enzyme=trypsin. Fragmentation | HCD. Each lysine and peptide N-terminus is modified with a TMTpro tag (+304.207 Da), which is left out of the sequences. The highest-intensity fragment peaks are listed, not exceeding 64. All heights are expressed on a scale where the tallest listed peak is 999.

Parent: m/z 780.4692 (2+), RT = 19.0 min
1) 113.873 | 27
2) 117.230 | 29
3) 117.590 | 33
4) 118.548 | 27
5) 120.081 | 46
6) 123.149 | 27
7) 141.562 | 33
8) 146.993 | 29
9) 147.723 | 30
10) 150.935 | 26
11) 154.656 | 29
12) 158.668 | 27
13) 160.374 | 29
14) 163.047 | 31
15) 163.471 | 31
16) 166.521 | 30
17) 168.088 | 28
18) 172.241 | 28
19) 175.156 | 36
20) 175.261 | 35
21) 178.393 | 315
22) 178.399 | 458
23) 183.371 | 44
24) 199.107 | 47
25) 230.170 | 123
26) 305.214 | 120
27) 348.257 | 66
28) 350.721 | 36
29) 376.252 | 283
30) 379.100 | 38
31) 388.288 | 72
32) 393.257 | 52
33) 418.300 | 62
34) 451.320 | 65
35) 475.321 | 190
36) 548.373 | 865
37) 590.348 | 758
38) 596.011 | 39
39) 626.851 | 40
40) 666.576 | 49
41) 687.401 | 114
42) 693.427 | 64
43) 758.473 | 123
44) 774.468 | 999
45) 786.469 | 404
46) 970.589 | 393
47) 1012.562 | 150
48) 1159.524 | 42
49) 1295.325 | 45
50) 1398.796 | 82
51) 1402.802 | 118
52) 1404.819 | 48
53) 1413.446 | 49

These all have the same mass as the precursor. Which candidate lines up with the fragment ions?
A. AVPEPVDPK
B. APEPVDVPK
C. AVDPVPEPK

Option C, AVDPVPEPK. How many b and y ions does each candidate match? 5 for A, 4 for B and 10 for C.

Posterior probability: 99%
Annotation: tag ion at 305.21; a(1)+ at 348.26; b(1)+ at 376.25; y(1)+ at 451.32; b(2)+ at 475.32; y(2)+ at 548.37; b(3)+ at 590.35; b(4)+ at 687.40; a(5)+ at 758.47; y(4)+ at 774.47; b(5)+ at 786.47; y(6)+ at 970.59; b(7)+ at 1012.56